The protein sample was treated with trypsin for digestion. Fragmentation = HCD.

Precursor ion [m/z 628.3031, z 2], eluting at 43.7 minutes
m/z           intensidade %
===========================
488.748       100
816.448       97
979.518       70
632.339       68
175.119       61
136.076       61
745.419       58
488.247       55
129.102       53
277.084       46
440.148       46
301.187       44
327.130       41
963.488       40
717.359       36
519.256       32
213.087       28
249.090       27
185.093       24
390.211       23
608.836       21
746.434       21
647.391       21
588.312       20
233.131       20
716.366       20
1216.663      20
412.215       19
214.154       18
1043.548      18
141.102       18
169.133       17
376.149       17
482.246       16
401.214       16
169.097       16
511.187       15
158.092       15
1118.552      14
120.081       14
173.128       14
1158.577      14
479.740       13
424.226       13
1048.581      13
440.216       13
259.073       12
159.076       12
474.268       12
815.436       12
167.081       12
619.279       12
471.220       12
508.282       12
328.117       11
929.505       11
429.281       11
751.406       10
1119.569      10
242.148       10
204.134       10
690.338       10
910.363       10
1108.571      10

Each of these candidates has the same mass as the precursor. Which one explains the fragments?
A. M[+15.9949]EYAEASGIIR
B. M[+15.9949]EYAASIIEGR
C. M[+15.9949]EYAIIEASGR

C fits best. A count of matched b and y ions gives 8 for A, 9 for B and 11 for C.

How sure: 99%
Assigned peaks:
imm(Y) 136.076
y1-NH3 158.092
y1 175.119
b2-CH4SO 213.087
a2 249.090
b2-H2O 259.073
b2 277.084
b3-CH4SO 376.149
y4 390.211
b3 440.148
b4 511.187
y5 519.256
y6 632.339
y7 745.419
y8 816.448
y9 979.518
y10 1108.571